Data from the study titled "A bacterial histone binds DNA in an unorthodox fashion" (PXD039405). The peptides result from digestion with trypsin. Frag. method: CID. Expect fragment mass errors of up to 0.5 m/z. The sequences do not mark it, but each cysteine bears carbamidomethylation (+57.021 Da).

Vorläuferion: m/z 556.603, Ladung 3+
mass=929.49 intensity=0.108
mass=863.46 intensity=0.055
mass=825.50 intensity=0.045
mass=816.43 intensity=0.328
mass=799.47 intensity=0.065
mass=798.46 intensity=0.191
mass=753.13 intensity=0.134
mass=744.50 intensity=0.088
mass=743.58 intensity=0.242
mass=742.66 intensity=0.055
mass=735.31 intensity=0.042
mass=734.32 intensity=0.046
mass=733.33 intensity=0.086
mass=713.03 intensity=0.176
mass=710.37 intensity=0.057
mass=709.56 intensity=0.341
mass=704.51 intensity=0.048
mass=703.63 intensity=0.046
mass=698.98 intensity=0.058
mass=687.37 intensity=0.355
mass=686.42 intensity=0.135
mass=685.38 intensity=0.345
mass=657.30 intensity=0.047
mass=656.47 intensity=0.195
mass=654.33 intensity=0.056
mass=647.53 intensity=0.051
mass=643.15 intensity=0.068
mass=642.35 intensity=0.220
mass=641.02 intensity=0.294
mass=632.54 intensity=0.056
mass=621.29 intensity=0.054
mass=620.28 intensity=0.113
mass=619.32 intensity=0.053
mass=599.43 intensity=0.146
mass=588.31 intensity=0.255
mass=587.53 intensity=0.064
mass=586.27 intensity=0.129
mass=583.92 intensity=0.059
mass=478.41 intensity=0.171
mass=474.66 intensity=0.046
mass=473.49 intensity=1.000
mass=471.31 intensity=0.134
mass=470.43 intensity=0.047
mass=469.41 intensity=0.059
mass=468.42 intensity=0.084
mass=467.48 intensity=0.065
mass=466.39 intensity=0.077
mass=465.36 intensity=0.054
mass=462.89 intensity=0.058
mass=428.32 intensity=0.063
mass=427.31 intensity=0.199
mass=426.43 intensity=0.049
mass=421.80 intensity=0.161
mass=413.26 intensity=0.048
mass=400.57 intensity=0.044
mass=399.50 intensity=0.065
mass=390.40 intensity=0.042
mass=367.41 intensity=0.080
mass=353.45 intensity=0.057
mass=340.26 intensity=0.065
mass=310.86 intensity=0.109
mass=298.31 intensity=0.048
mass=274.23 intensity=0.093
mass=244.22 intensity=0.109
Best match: YSHNACHLVDNLPK [very strong]
Explained intensity: 48%
Cleavages seen: 11 of 13
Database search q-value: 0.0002
Precursor neutral mass: 1666.787 Da
Fragment matches:
mass=929.49 intensity=0.108 ion=none
mass=863.46 intensity=0.055 ion=none
mass=825.50 intensity=0.045 ion=none
mass=816.43 intensity=0.328 ion=none
mass=799.47 intensity=0.065 ion=y7 iso1
mass=798.46 intensity=0.191 ion=y7
mass=753.13 intensity=0.134 ion=y13++
mass=744.50 intensity=0.088 ion=none
mass=743.58 intensity=0.242 ion=none
mass=742.66 intensity=0.055 ion=none
mass=735.31 intensity=0.042 ion=none
mass=734.32 intensity=0.046 ion=b6 iso1
mass=733.33 intensity=0.086 ion=b6
mass=713.03 intensity=0.176 ion=b12++
mass=710.37 intensity=0.057 ion=none
mass=709.56 intensity=0.341 ion=y12++
mass=704.51 intensity=0.048 ion=none
mass=703.63 intensity=0.046 ion=none
mass=698.98 intensity=0.058 ion=none
mass=687.37 intensity=0.355 ion=none
mass=686.42 intensity=0.135 ion=y6 iso1
mass=685.38 intensity=0.345 ion=y6
mass=657.30 intensity=0.047 ion=none
mass=656.47 intensity=0.195 ion=b11++
mass=654.33 intensity=0.056 ion=none
mass=647.53 intensity=0.051 ion=none
mass=643.15 intensity=0.068 ion=none
mass=642.35 intensity=0.220 ion=none
mass=641.02 intensity=0.294 ion=y11++
mass=632.54 intensity=0.056 ion=none
mass=621.29 intensity=0.054 ion=none
mass=620.28 intensity=0.113 ion=none
mass=619.32 intensity=0.053 ion=none
mass=599.43 intensity=0.146 ion=b10++
mass=588.31 intensity=0.255 ion=none
mass=587.53 intensity=0.064 ion=none
mass=586.27 intensity=0.129 ion=y5
mass=583.92 intensity=0.059 ion=y10++
mass=478.41 intensity=0.171 ion=none
mass=474.66 intensity=0.046 ion=none
mass=473.49 intensity=1.000 ion=y12+++
mass=471.31 intensity=0.134 ion=y4
mass=470.43 intensity=0.047 ion=none
mass=469.41 intensity=0.059 ion=none
mass=468.42 intensity=0.084 ion=y8++
mass=467.48 intensity=0.065 ion=none
mass=466.39 intensity=0.077 ion=none
mass=465.36 intensity=0.054 ion=none
mass=462.89 intensity=0.058 ion=none
mass=428.32 intensity=0.063 ion=none
mass=427.31 intensity=0.199 ion=none
mass=426.43 intensity=0.049 ion=none
mass=421.80 intensity=0.161 ion=none
mass=413.26 intensity=0.048 ion=none
mass=400.57 intensity=0.044 ion=none
mass=399.50 intensity=0.065 ion=none
mass=390.40 intensity=0.042 ion=none
mass=367.41 intensity=0.080 ion=b6++
mass=353.45 intensity=0.057 ion=none
mass=340.26 intensity=0.065 ion=y3-NH3
mass=310.86 intensity=0.109 ion=none
mass=298.31 intensity=0.048 ion=none
mass=274.23 intensity=0.093 ion=none
mass=244.22 intensity=0.109 ion=y2